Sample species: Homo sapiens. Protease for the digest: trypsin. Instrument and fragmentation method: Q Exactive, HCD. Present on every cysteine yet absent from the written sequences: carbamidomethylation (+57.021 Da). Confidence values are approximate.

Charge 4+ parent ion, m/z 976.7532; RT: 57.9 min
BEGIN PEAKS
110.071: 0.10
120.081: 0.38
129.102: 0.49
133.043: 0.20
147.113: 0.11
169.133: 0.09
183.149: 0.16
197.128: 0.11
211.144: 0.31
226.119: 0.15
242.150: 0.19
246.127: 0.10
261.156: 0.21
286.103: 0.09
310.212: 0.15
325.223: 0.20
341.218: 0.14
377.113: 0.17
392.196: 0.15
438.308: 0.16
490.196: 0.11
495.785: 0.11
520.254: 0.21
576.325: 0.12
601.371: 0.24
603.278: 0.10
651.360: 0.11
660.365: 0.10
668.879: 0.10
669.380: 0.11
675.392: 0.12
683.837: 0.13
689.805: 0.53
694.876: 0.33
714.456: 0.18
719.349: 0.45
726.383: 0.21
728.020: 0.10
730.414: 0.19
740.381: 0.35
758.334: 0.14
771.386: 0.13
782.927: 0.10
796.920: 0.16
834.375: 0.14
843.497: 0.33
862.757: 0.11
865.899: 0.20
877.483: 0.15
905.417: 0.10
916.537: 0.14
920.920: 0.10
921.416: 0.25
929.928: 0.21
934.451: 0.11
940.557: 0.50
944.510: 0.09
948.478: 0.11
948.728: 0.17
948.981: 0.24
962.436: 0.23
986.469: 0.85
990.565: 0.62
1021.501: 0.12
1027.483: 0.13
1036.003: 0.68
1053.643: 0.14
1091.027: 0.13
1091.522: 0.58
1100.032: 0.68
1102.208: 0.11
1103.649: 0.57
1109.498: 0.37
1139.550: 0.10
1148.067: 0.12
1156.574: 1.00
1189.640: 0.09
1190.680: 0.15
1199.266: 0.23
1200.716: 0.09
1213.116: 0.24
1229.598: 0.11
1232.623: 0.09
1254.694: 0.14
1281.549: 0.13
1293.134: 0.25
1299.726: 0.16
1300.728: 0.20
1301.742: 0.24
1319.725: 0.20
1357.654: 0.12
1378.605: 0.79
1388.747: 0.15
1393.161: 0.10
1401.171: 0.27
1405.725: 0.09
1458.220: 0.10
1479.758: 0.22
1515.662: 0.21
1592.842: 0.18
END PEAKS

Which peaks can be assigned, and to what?
147.11 = y1 +K, 261.16 = y2 +N, 392.20 = y3 +M, 520.25 = y5 +GA, 719.35 = y7 +AQ, 834.38 = y8 +D, 905.42 = y9 +A, 962.44 = y10 +G, 1109.50 = y11 +F, 1281.55 = y13 +GD, 1378.61 = y14 +P, 689.81 = y14 2+, 1515.66 = y15 +H, 758.33 = y15 2+, 865.90 = y17 2+ +SK, 929.93 = y18 2+ +Q, 986.47 = y19 2+ +L, 1036.00 = y20 2+ +V, 1100.03 = y21 2+ +Q, 1156.57 = y22 2+ +I, 771.39 = y22 3+, 1213.12 = y23 2+ +I, 1293.13 = y24 2+ +C, 1357.65 = y25 2+ +E, 1401.17 = y26 2+ +S, 934.45 = y26 3+, 948.48 = y34 4+, 211.14 = b2 +IP, 310.21 = b3 +V, 438.31 = b4 +K, 601.37 = b5 +Y, 714.46 = b6 +L, 843.50 = b7 +E, 990.57 = b8 +F, 495.79 = b8 2+, 1103.65 = b9 +I, 1190.68 = b10 +S, 1319.73 = b11 +E, 660.37 = b11 2+, 1479.76 = b12 +C, 740.38 = b12 2+, 1592.84 = b13 +I, 796.92 = b13 2+, 129.10 = y1-H2O, 920.92 = y18-H2O 2+, 921.42 = y18-NH3 2+, 1027.48 = y20-NH3 2+, 1091.03 = y21-H2O 2+, 1091.52 = y21-NH3 2+, 1148.07 = y22-NH3 2+, 651.36 = b11-H2O 2+, 1254.69 = b21-H2O 2+, 183.15 = a2, 169.13 = int(PV-CO), 197.13 = int(PV), 242.15 = int(IQ), 325.22 = int(PVK), 341.22 = int(IQV), 377.11 = int(SEC), 490.20 = int(ISEC), 730.41 = int(PVKYLE), 110.07 = imm. H, 120.08 = imm. F, 133.04 = imm. C(cam), 948.73 = y34 4+ iso1, 948.98 = y34 4+ iso2

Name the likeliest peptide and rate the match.
IPVKYLEFISECIIQVLQSKHPGDFGADAQGAMNK
Conf.: 0.99